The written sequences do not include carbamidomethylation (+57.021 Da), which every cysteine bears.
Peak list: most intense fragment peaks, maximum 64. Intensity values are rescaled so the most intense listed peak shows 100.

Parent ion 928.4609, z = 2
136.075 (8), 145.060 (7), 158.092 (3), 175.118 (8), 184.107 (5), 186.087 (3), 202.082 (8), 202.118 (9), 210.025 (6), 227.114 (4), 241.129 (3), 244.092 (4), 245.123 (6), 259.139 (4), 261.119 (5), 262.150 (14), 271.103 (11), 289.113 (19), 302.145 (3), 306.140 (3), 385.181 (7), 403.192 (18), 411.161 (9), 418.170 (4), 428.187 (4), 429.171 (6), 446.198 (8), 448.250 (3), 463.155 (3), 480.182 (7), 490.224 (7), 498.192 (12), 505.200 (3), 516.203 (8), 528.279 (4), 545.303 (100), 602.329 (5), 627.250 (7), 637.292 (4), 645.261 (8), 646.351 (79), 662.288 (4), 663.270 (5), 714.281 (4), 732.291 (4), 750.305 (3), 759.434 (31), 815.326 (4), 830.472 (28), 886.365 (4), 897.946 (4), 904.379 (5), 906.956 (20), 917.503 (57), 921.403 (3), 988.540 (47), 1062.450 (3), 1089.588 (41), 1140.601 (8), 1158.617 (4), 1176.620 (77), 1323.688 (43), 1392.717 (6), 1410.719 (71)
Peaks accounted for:
- 545.303: y5
- 646.351: y6
- 1176.620: y12
- 1410.719: y14
- 917.503: y9
- 988.540: y10
- 1323.688: y13
- 1089.588: y11
- 759.434: y7
- 830.472: y8
- 289.113: b4
- 262.150: y2
- 271.103: b4-H2O
- 446.198: b5
- 202.082: b3
- 175.118: y1
- 516.203: b6-NH3
- 145.060: b2
- 429.171: b5-NH3
- 245.123: y2-NH3
- 1392.717: y14-H2O
- 261.119: a4
- 663.270: b7-NH3
- 528.279: y5-NH3
- 428.187: b5-H2O
- 1158.617: y12-H2O
- 662.288: b7-H2O
- 302.145: internal GSR[Deamidated]
- 448.250: y4
- 921.403: b10-H2O
- 750.305: b8-NH3
- 158.092: y1-NH3
Peptide call: SGGSR[Deamidated]SFSTASAITPSVSR 0.90
Modifications: citrullination on R5
Molecular formula: C76H126N24O30
Calculated mass: 1854.9072 Da
Precursor mass error: +0.0 ppm
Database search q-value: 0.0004
Taxon: Homo sapiens
Neutral mass: 1854.907 Da
Order not fixed by the main ion series: S1-G2, S16-V17

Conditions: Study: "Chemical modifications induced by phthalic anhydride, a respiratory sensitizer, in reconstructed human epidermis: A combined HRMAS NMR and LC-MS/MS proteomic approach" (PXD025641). The sample analysed here came from Homo sapiens. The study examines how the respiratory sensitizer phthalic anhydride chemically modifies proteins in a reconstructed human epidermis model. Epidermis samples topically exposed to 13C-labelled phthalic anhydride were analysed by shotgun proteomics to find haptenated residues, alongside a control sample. Experimental condition: material: reconstructed human epidermis. The digestion used trypsin. Acquired on Q Exactive HF.